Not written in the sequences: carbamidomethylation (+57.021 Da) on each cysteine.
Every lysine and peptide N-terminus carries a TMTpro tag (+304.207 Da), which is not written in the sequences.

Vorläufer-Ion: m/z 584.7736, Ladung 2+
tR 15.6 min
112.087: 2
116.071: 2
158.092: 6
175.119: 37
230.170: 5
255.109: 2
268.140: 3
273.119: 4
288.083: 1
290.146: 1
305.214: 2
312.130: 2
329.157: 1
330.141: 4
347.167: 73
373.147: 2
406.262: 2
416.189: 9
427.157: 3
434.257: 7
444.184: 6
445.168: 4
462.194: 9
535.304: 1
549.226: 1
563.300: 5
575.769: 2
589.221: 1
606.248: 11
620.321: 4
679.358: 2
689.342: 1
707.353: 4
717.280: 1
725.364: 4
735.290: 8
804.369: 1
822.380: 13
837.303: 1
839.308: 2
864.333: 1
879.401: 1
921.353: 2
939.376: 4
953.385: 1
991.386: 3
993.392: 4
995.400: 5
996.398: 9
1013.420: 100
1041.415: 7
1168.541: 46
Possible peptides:
  EEGSN(+0.98)GDR (confident, 99%)
Modifications: deamidation on N5
Calculated mass: 1167.5329 Da
Mass error: -0.2 ppm
Cleavages seen: 7 of 7
Species: Mus musculus
Precursor neutral mass: 1167.533 Da
Stretches of unproven order: none
Peak identities: 112.087: immonium R-17, 158.092: y1-17, 175.119: y1, 273.119: y2-17, 288.083: int N(+0.98)GD, 290.146: y2, 305.214: cleaved tag, 329.157: y3-18, 330.141: y3-17, 347.167: y3, 406.262: a1, 434.257: b1, 444.184: y4-18, 445.168: y4-17, 462.194: y4, 535.304: a2, 549.226: y5, 563.300: b2, 575.769: precursor-18^2+, 589.221: y6-17, 606.248: y6, 620.321: b3, 679.358: a4, 689.342: b4-18, 707.353: b4, 717.280: y7-18, 735.290: y7, 804.369: b5-18, 822.380: b5, 879.401: b6, 1168.541: precursor

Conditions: Sampled organism(s): Mus musculus. Conditions of this sample: material: chondrocytes; extract: total protein (unenriched); fraction: 08. Proteins were cut into peptides with trypsin. Data were collected on Orbitrap Fusion Lumos.